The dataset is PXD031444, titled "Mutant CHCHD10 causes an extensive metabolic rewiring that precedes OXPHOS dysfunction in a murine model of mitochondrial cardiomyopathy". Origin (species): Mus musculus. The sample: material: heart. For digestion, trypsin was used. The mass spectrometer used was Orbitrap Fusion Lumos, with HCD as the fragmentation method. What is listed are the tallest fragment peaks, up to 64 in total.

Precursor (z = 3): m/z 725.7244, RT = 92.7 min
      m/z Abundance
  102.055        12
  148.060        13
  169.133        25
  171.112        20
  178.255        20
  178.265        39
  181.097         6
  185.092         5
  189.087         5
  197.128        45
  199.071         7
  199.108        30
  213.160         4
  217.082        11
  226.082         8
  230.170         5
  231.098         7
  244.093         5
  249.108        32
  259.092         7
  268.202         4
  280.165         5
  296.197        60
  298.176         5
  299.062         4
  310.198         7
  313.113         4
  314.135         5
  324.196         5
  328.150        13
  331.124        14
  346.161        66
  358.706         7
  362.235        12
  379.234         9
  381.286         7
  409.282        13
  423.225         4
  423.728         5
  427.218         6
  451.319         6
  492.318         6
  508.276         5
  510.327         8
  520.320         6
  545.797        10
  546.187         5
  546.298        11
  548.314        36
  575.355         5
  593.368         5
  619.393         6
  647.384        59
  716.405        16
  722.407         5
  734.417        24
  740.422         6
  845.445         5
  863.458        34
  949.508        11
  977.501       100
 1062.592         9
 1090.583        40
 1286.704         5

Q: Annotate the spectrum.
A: 102.06 -> Imm-E | 148.06 -> y1 | 169.13 -> internal-PV-CO | 171.11 -> internal-PT-CO | 181.10 -> internal-PT-H2O | 189.09 -> internal-SE-CO | 197.13 -> internal-PV | 199.07 -> internal-SE-H2O | 199.11 -> internal-PT | 213.16 -> internal-VI | 217.08 -> internal-SE | 226.08 -> internal-EN-H2O | 231.10 -> y2-H2O | 244.09 -> internal-EN | 249.11 -> y2 | 296.20 -> internal-PVV | 313.11 -> internal-SEN-H2O | 328.15 -> y3-H2O | 331.12 -> internal-SEN | 346.16 -> y3 | 362.24 -> b1 | 409.28 -> internal-IPVV | 510.33 -> internal-PVVIT | 520.32 -> a2 | 548.31 -> b2 | 619.39 -> a3 | 647.38 -> b3 | 716.41 -> b4-H2O | 734.42 -> b4 | 845.45 -> b5-H2O | 863.46 -> b5 | 949.51 -> a6 | 977.50 -> b6 | 1062.59 -> a7 | 1090.58 -> b7 | 1286.70 -> b9

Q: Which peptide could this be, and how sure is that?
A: (tmtpro)-GWVSENIPVVITTEPTE (confidence 99%)

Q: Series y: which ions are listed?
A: y1, y2 and y3.

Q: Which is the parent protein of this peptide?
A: Myozenin-2 (Myoz2, Q9JJW5), residues 238 to 254.

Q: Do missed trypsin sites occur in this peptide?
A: It has none.

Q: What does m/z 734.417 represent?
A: Assignment for m/z 734.417: b4, i.e. the first 4 residues (GWVS), charge 1+.